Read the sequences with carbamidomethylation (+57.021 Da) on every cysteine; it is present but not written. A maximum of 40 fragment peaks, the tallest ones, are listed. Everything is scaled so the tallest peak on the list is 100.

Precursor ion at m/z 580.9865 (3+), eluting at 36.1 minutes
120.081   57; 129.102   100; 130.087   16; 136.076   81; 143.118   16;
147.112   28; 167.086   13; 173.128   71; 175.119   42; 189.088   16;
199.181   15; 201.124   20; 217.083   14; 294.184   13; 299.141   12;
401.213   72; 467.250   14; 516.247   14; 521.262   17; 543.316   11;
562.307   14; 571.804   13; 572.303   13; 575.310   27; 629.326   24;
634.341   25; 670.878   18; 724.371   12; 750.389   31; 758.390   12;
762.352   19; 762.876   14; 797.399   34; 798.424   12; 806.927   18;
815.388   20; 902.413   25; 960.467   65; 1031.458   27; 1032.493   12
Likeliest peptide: KILNKIESGELDPER
Confidence in the match: very strong
PTMs: none
Chemical formula: C75H129N21O26
Cleavages seen: 9 of 14
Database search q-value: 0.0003
Protein match: Ras-related protein Rab-4A (RAB4A, P20338)
Organism: Homo sapiens
Stretches of unproven order: L3-I6, G9-E10, P13-E14
Interpreted peaks:
120.081   57 "?"; 129.102   100 "?"; 130.087   16 "?"; 136.076   81 "?"; 143.118   16 "?";
147.112   28 "?"; 167.086   13 "?"; 173.128   71 "?"; 175.119   42 "y1"; 189.088   16 "?";
199.181   15 "?"; 201.124   20 "?"; 217.083   14 "?"; 294.184   13 "?"; 299.141   12 "?";
401.213   72 "y3"; 467.250   14 "?"; 516.247   14 "y4"; 521.262   17 "?"; 543.316   11 "?";
562.307   14 "?"; 571.804   13 "?"; 572.303   13 "?"; 575.310   27 "p-17(3+)"; 629.326   24 "y5";
634.341   25 "?"; 670.878   18 "b12(2+)"; 724.371   12 "?"; 750.389   31 "y13(2+)"; 758.390   12 "?";
762.352   19 "?"; 762.876   14 "?"; 797.399   34 "?"; 798.424   12 "y14-17(2+)"; 806.927   18 "y14(2+)";
815.388   20 "y7"; 902.413   25 "y8"; 960.467   65 "?"; 1031.458   27 "y9"; 1032.493   12 "?"

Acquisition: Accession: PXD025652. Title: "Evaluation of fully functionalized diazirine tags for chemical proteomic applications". Sample organism: Homo sapiens. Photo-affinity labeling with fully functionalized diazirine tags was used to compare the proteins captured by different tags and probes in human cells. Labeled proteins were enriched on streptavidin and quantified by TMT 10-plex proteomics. The sample was digested using trypsin. Measured on Orbitrap Fusion Lumos (HCD).